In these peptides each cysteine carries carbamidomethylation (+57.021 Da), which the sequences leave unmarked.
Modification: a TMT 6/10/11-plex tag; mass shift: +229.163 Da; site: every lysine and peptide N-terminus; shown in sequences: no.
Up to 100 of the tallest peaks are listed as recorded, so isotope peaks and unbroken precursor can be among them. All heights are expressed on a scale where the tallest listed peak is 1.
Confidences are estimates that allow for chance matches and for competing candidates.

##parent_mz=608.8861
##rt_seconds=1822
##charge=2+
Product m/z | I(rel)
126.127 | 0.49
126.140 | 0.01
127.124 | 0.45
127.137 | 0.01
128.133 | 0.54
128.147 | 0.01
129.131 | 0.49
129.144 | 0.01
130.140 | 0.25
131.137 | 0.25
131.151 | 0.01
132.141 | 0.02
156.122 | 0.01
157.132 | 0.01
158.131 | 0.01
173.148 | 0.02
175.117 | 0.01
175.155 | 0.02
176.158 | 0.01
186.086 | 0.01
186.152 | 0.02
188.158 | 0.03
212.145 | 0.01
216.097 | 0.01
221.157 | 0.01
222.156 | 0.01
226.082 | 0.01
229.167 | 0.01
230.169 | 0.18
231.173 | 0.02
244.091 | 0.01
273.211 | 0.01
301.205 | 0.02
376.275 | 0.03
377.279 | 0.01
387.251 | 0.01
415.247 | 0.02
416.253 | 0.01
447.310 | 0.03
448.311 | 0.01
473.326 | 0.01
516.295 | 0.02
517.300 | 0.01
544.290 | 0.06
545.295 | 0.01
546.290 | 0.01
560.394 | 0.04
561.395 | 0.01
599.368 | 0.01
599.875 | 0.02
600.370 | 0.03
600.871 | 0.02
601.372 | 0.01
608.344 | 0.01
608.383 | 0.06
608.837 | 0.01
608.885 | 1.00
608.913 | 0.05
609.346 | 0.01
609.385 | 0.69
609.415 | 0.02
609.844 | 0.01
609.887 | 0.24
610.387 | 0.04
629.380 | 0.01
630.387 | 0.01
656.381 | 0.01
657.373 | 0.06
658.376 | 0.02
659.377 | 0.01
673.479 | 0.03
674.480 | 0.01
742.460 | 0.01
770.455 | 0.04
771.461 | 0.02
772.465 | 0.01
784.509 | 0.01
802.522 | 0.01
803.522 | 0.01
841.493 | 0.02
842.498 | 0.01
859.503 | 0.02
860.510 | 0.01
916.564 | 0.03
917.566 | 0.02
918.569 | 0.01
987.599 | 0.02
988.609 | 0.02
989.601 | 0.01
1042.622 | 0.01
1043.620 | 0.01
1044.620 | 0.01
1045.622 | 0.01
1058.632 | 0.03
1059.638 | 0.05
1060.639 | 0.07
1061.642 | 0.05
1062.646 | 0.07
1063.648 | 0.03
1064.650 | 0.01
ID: ADQLLAK (0.85) / something unlisted (0.15)
Modifications: only the fixed ones
Calculated monoisotopic mass: 1215.7593 Da
Precursor mass error: -1.3 ppm
Bonds covered: 5 of 6
Protein match: TCHQD class glutathione S-transferase (HaLaN_30905, A0A6A0AGQ8)
Residues the ladder does not order: D2-Q3
Ions assigned: 126.127 [tag reporter]; 127.124 [tag reporter]; 127.137 [tag reporter]; 128.133 [tag reporter]; 129.131 [tag reporter]; 129.144 [tag reporter]; 130.140 [tag reporter]; 131.137 [tag reporter]; 131.151 [tag reporter]; 132.141 [tag reporter M+1]; 230.169 [intact tag]; 231.173 [intact tag M+1]; 273.211 [a1]; 301.205 [b1]; 376.275 [y1]; 377.279 [y1 M+1]; 447.310 [y2]; 448.311 [y2 M+1]; 516.295 [a3]; 517.300 [a3 M+1]; 544.290 [b3]; 545.295 [b3 M+1]; 560.394 [y3]; 561.395 [y3 M+1]; 599.875 [precursor-H2O++]; 600.370 [precursor-NH3++]; 600.871 [precursor-NH3++ M+1]; 601.372 [precursor-NH3++ M+2]; 608.885 [precursor++]; 609.385 [precursor++ M+1]; 609.887 [precursor++ M+2]; 610.387 [precursor++ M+3]; 629.380 [a4]; 630.387 [a4 M+1]; 657.373 [b4]; 658.376 [b4 M+1]; 659.377 [b4 M+2]; 673.479 [y4]; 674.480 [y4 M+1]; 742.460 [a5]; 770.455 [b5]; 771.461 [b5 M+1]; 772.465 [b5 M+2]; 784.509 [y5-NH3]; 841.493 [b6]; 842.498 [b6 M+1]; 916.564 [y6]; 917.566 [y6 M+1]; 918.569 [y6 M+2]

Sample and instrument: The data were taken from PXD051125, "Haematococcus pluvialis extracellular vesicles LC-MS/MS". Recorded for this sample: organism: Haematococcus pluvialis; material: extracellular vesicles from culture medium; treatment: high light (350 µmol/m2/s) and sodium acetate (45 mM) stress; extract: exosome protein extraction kit, tryptic peptides; method: TMT labelling, HPLC fractionation, LC-MS/MS. The digestion used trypsin.